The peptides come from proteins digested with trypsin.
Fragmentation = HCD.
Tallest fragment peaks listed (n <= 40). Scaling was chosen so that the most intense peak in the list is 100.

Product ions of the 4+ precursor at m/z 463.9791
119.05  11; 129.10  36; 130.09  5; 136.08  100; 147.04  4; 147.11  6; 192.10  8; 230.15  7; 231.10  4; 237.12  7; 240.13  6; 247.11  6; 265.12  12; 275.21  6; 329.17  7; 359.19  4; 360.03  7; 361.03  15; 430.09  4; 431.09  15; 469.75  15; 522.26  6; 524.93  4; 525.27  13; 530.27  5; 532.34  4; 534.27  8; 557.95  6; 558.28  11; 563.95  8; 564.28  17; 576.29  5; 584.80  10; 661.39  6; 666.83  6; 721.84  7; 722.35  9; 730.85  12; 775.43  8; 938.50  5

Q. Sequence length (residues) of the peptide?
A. Residues: 14.

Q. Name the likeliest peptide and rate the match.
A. YTKEYTEYNEEKKK, probability 99%

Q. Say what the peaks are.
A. 129.10 -> y1-18; 130.09 -> y1-17; 136.08 -> immonium Y; 147.11 -> y1; 230.15 -> int(TK); 231.10 -> int(TE); 237.12 -> a2; 247.11 -> b2-18; 265.12 -> b2; 275.21 -> y2; 359.19 -> int(TKE); 469.75 -> y7^2+; 522.26 -> b4; 525.27 -> y8-18^2+; 530.27 -> y12^3+; 532.34 -> y4; 534.27 -> y8^2+; 563.95 -> y13^3+; 576.29 -> y9-17^2+; 584.80 -> y9^2+; 661.39 -> y5; 721.84 -> y11-18^2+; 722.35 -> y11-18^2+ isotope; 730.85 -> y11^2+; 775.43 -> y6; 938.50 -> y7

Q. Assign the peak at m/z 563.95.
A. The identity of the m/z 563.95 peak is y13^3+: the last 13 residues (TKEYTEYNEEKKK), charge 3+.